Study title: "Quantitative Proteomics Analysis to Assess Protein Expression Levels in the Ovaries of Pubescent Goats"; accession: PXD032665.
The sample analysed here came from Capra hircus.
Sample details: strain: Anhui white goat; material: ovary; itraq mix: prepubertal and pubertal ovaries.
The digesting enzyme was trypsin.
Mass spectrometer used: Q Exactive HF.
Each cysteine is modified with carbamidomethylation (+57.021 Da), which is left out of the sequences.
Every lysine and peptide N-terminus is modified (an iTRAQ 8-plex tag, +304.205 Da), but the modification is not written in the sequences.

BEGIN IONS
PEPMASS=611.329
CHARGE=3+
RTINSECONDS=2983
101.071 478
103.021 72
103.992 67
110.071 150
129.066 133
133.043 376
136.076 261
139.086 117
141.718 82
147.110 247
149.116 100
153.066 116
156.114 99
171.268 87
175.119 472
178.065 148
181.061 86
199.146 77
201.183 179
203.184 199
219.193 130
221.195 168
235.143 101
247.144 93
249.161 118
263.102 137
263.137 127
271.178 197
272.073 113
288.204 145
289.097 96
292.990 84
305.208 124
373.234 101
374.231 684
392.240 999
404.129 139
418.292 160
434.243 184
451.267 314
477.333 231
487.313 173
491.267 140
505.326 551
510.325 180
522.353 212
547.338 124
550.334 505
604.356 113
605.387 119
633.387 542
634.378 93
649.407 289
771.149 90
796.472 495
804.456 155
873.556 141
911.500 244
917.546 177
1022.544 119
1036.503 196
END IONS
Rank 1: SLQCQDFVVYLR 99%
Share of listed intensity explained: 51%
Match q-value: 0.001
Neutral mass: 1830.965 Da
Order taken from the database: S1-L2, C4-Q5
Interpreted peaks:
101.071 → Q immonium
133.043 → C(cam) immonium
136.076 → Y immonium
175.119 → y1
199.146 → int(VV)
235.143 → int(VY-CO)
247.144 → int(FV)
263.102 → int(DF)
263.137 → int(VY)
271.178 → y2-NH3
288.204 → y2
289.097 → int(QC)
434.243 → y3-NH3
451.267 → y3
477.333 → a2
487.313 → b2-H2O
505.326 → b2
550.334 → y4
605.387 → a3
633.387 → b3
649.407 → y5
796.472 → y6
911.500 → y7
1036.503 → b6